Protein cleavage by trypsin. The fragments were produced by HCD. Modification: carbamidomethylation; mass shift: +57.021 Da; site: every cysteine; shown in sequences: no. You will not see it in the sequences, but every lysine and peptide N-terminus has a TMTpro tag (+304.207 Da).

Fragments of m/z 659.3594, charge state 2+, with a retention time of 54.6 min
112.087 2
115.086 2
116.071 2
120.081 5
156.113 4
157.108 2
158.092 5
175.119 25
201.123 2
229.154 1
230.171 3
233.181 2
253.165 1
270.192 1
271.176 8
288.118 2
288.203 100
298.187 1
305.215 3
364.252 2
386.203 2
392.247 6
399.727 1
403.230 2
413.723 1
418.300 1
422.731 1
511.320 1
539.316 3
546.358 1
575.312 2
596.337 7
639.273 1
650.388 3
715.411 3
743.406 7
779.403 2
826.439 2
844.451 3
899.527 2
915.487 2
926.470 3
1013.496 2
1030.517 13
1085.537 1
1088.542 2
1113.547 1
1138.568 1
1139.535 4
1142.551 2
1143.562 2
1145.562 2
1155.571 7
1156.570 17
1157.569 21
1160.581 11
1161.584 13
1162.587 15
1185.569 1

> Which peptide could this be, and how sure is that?
SFGFTADLR
Chance of being right: 0.99
Other contenders: n/a

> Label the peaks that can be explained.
{"112.087": "Imm-R-NH3", "120.081": "Imm-F", "157.108": "y1-H2O", "158.092": "y1-NH3", "175.119": "y1", "270.192": "y2-H2O", "271.176": "y2-NH3", "288.118": "int. TAD", "288.203": "y2", "305.215": "whole tag", "364.252": "a1", "386.203": "y3-NH3", "392.247": "b1", "403.230": "y3", "511.320": "a2", "539.316": "b2", "575.312": "y5", "596.337": "b3", "715.411": "a4", "743.406": "b4", "779.403": "y7", "826.439": "b5-H2O", "844.451": "b5", "915.487": "b6", "926.470": "y8", "1030.517": "b7"}

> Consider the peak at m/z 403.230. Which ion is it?
Peak m/z 403.230 -> y3: the last 3 residues (DLR), charge 1+.